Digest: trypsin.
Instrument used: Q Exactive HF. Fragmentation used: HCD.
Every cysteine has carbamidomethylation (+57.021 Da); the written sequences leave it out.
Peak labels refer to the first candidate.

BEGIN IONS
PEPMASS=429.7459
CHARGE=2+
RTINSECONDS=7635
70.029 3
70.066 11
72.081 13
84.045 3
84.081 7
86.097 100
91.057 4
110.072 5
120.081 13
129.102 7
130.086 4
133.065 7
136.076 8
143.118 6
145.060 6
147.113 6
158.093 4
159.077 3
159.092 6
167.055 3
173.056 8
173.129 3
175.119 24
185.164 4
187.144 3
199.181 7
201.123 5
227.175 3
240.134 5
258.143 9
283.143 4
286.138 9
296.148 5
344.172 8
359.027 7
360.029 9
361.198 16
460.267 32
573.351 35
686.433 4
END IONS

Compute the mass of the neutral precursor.
In daltons, 857.477, from (m/z − 1.00728) × 2.

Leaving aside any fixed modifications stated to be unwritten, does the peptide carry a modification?
Yes (deamidation on N1).

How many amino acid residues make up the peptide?
The peptide has 7 residues.

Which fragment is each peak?
175.119: y1, 361.198: y2, 460.267: y3, 573.351: y4, 686.433: y5, 173.056: b2, 286.138: b3, 158.093: y1-NH3, 344.172: y2-NH3, 145.060: a2, 258.143: a3, 199.181: internal LL-CO, 227.175: internal LL, 72.081: V immonium, 86.097: L/I immonium, 159.092: W immonium

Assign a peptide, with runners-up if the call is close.
N[Deamidated]GLLVWR [0.98]